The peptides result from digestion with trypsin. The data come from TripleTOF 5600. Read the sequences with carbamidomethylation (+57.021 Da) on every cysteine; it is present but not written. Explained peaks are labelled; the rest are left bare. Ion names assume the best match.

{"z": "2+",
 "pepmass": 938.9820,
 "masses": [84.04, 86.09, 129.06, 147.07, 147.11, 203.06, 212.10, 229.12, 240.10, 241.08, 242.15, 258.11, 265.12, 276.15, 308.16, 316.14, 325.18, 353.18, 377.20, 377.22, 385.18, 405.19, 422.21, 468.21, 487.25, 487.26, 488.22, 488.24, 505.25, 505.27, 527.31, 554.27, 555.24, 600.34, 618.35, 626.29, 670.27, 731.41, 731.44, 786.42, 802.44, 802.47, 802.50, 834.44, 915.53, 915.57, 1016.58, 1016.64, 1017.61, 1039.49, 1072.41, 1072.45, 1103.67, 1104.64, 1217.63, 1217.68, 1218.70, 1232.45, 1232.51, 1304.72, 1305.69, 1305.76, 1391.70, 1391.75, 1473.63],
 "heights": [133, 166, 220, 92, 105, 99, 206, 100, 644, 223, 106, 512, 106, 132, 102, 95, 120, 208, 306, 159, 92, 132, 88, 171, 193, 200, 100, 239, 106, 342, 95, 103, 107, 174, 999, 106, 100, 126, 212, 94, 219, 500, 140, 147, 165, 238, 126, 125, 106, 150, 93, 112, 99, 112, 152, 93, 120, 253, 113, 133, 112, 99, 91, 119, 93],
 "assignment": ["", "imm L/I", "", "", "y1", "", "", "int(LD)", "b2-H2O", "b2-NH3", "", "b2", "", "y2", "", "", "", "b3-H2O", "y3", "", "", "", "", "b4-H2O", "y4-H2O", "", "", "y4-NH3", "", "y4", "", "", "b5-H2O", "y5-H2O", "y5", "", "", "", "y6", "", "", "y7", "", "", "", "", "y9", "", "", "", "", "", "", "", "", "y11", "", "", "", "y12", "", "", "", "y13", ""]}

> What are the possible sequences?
{"EQLDSSNSTIAILQTEK": "99%"}

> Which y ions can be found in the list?
y1, y2, y3, y4, y5, y6, y7, y9, y11, y12 and y13.

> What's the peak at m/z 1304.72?
The signal at m/z 1304.72 corresponds to y12, namely the last 12 residues (SNSTIAILQTEK), charge 1+.

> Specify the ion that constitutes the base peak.
The peak at m/z 618.35 is y5: the last 5 residues (LQTEK), charge 1+.

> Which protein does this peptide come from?
General vesicular transport factor p115 (USO1, O60763), residues 876 to 892.